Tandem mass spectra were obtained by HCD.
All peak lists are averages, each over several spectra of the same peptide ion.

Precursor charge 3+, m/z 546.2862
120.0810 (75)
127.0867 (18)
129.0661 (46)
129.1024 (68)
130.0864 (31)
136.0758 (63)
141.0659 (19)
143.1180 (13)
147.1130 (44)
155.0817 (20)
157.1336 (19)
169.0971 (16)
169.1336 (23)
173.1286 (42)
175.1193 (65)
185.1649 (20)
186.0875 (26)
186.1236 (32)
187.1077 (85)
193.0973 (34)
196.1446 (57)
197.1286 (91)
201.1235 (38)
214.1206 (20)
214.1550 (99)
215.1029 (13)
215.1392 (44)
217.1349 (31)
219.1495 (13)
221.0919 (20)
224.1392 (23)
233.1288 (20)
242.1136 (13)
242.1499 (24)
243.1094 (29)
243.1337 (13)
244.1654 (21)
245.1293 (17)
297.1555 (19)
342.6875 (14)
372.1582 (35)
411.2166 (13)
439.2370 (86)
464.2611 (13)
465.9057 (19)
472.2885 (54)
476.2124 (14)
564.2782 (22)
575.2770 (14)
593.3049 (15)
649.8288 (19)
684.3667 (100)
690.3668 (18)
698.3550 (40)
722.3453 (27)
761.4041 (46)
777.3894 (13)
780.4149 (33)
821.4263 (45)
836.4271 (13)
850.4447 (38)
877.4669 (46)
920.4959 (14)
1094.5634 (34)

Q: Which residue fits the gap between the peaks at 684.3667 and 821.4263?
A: The interval measures 137.0596 and matches histidine (H), residue mass 137.0589.

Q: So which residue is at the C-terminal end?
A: R (arginine).

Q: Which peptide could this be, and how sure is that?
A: QLPGSSFVHPDSPLR
Probability: 0.99

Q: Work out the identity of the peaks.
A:
120.0810: imm. F
175.1193: y(1)
214.1550: a(2)
224.1392: b(2)-H2O
242.1136: int PGS
242.1499: b(2)
342.6875: y(6)^2
411.2166: y(7)^2
465.9057: y(13)^3
472.2885: y(4)
476.2124: int PGSSF
575.2770: int PGSSFV
649.8288: y(12)^2
684.3667: y(6)
698.3550: y(13)^2
821.4263: y(7)
920.4959: y(8)